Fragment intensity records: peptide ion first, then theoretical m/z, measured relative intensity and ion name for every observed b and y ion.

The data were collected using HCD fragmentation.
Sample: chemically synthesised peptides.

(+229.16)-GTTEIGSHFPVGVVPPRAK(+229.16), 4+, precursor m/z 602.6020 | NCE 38
- [376.276] 3 y1
- [399.263] 5 y5++
- [416.938] 2 y10+++
- [447.313] 1 y2
- [448.798] 3 y6++
- [489.287] 1 b3
- [506.767] 16 b8++
- [511.647] 2 y12+++
- [526.843] 11 y8++
- [576.377] 8 y9++
- [580.301] 7 b9++
- [597.359] 1 y15+++
- [618.330] 13 b4
- [624.903] 100 y10++
- [698.437] 18 y11++
- [706.872] 2 b12++
- [731.414] 4 b5
- [756.406] 1 b13++
- [788.435] 8 b6
- [797.519] 7 y5
- [838.994] 1 y14++
- [875.467] 22 b7
- [896.588] 2 y6
- [1012.526] 2 b8
- [1052.678] 2 y8
- [1248.799] 1 y10

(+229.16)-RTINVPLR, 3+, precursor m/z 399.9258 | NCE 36
- [175.119] 100 y1
- [193.132] 10 y3++
- [193.639] 15 b1++
- [244.163] 5 b2++
- [288.203] 15 y2
- [300.705] 5 b3++
- [357.727] 55 b4++
- [385.256] 88 y3
- [407.261] 36 b5++
- [455.787] 10 b6++
- [484.324] 18 y4
- [487.319] 3 b2
- [512.329] 11 b7++
- [598.367] 26 y5
- [711.451] 10 y6
- [714.446] 21 b4
- [812.499] 11 y7
- [813.514] 13 b5

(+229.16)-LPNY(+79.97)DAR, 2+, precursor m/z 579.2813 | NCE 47
- [175.119] 45 y1
- [246.156] 100 y2
- [343.254] 38 b1
- [361.183] 3 y3
- [440.307] 1 b2
- [554.350] 11 b3
- [604.213] 1 y4
- [815.308] 7 y6
- [912.407] 2 b5

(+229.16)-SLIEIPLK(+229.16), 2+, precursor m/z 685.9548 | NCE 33
- [317.202] 12 b1
- [376.276] 30 y1
- [430.286] 27 b2
- [489.360] 4 y2
- [543.370] 31 b3
- [586.413] 100 y3
- [672.413] 41 b4
- [699.497] 17 y4
- [785.497] 57 b5
- [828.539] 25 y5
- [941.623] 12 y6
- [995.634] 6 b7
- [1054.707] 4 y7

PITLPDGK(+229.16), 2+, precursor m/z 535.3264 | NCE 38
- [211.144] 28 b2
- [312.192] 42 b3
- [323.192] 18 y4++
- [376.276] 18 y1
- [379.734] 2 y5++
- [425.276] 4 b4
- [433.297] 44 y2
- [548.324] 10 y3
- [645.377] 100 y4
- [758.461] 8 y5
- [859.509] 16 y6
- [972.593] 2 y7

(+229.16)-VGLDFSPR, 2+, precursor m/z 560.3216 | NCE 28
- [175.119] 10 y1
- [272.172] 6 y2
- [329.239] 17 b1
- [359.204] 2 y3
- [386.260] 3 b2
- [499.344] 4 b3
- [506.272] 100 y4
- [614.371] 85 b4
- [621.299] 2 y5
- [761.440] 6 b5
- [791.405] 9 y7
- [848.472] 12 b6
- [945.524] 1 b7

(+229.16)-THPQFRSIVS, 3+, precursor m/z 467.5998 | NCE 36
- [106.050] 15 y1
- [205.118] 9 y2
- [234.642] 7 b2++
- [331.218] 59 b1
- [347.198] 5 b4++
- [420.732] 2 b5++
- [467.261] 14 y8++
- [468.277] 100 b2
- [498.782] 13 b6++
- [542.298] 34 b7++
- [561.336] 4 y5
- [598.841] 32 b8++
- [648.375] 4 b9++
- [693.388] 2 b4
- [708.404] 24 y6
- [836.462] 23 y7
- [933.515] 13 y8

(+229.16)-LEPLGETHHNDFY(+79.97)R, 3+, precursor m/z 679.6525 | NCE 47
- [175.119] 67 y1
- [343.254] 43 b1
- [418.149] 9 y2
- [472.297] 100 b2
- [565.217] 37 y3
- [569.350] 18 b3
- [680.244] 11 y4
- [682.434] 16 b4
- [739.455] 23 b5
- [794.287] 21 y5
- [868.498] 18 b6
- [931.346] 13 y6
- [969.545] 5 b7

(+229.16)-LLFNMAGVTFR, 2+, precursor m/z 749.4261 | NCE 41
- [175.119] 50 y1
- [322.187] 12 y2
- [343.254] 100 b1
- [423.235] 6 y3
- [456.338] 50 b2
- [522.303] 2 y4
- [579.325] 9 y5
- [603.407] 20 b3
- [650.362] 11 y6
- [717.450] 56 b4
- [781.403] 9 y7
- [848.490] 19 b5
- [895.445] 13 y8
- [919.527] 14 b6
- [976.549] 25 b7
- [1042.514] 17 y9
- [1075.617] 4 b8
- [1155.598] 20 y10
- [1176.665] 1 b9

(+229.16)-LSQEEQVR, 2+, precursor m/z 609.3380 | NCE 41
- [175.119] 100 y1
- [274.187] 10 y2
- [343.254] 36 b1
- [402.246] 31 y3
- [430.286] 28 b2
- [531.289] 29 y4
- [558.345] 38 b3
- [660.331] 6 y5
- [687.387] 58 b4
- [816.430] 49 b5
- [875.422] 47 y7
- [944.489] 33 b6

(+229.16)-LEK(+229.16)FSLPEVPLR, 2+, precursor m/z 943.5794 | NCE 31
- [175.119] 48 y1
- [343.254] 35 b1
- [385.256] 48 y3
- [472.297] 19 b2
- [484.324] 100 y4
- [588.873] 13 b6++
- [701.921] 37 b8++
- [707.935] 35 y10++
- [710.420] 54 y6
- [751.455] 57 b9++
- [772.456] 20 y11++
- [799.982] 8 b10++
- [823.504] 17 y7
- [829.555] 25 b3
- [856.524] 16 b11++
- [910.536] 23 y8
- [976.623] 18 b4
- [1057.604] 24 y9
- [1176.739] 69 b6
- [1402.835] 80 b8
- [1414.862] 16 y10
- [1501.903] 32 b9
- [1543.905] 23 y11
- [1712.040] 15 b11